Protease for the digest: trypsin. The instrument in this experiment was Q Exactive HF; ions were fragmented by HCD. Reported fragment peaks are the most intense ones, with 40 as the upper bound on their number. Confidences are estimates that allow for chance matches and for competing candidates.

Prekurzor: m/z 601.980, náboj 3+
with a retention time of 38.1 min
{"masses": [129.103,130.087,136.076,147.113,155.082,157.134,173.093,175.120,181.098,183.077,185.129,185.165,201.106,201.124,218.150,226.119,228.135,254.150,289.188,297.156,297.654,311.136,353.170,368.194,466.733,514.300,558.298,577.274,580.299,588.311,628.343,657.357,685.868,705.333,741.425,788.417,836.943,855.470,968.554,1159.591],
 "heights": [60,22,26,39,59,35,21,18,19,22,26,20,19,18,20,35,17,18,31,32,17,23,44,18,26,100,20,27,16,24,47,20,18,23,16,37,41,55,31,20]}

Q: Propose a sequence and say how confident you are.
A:
  MPGVGEHQININPQAAK (confidence 99%)

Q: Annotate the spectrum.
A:
mz,ion
129.103,y_1-H2O
130.087,y_1-NH3
147.113,y_1
155.082,int PG
201.106,a_2
201.124,y_2-NH3
218.150,y_2
226.119,int PQ
228.135,int IN
254.150,int PGV
289.188,y_3
297.156,int PQA
368.194,int PQAA
514.300,y_5
558.298,y_16+++
577.274,int PGVGEH
628.343,y_6
741.425,y_7
788.417,y_15++
836.943,y_16++
855.470,y_8
968.554,y_9